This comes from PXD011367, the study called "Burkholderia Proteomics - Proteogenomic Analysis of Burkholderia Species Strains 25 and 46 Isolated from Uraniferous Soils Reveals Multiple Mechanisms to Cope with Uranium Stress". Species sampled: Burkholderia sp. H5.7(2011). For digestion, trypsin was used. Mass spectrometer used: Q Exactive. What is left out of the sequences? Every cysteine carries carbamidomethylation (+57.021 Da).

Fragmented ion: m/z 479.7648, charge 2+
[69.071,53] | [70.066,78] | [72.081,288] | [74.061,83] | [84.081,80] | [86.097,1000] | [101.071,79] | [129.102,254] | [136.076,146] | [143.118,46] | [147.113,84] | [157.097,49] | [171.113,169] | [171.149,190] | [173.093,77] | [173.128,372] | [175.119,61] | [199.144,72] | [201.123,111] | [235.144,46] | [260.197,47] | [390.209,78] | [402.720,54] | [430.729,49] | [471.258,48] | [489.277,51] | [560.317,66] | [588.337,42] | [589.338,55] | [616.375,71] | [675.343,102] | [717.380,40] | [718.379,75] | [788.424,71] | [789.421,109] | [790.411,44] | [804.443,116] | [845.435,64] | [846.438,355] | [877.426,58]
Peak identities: 147.113 y(1) +K | 260.197 y(2) +L | 588.337 y(5) +EAQ | 717.380 y(6) +E | 788.424 y(7) +A | 845.435 y(8) +G | 171.113 b(2) +IG | 129.102 y(1)-H2O | 143.118 a(2) | 84.081 imm. K-NH3 | 86.097 imm. L/I | 101.071 imm. Q
Call: IGAEEAQLK
Match probability: 0.99
Modified residues: none
Error: +2.0 ppm
Matched intensity: 40%
Backbone bonds with an ion: 6 of 8
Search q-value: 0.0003
Further peaks fit a co-eluting peptide: ATLDAVGGTR, 2+, precursor 480.76. Ions: 173.093 b(2) | 175.119 y(1) | 390.209 y(4) | 489.277 y(5) | 560.317 y(6) | 675.343 y(7)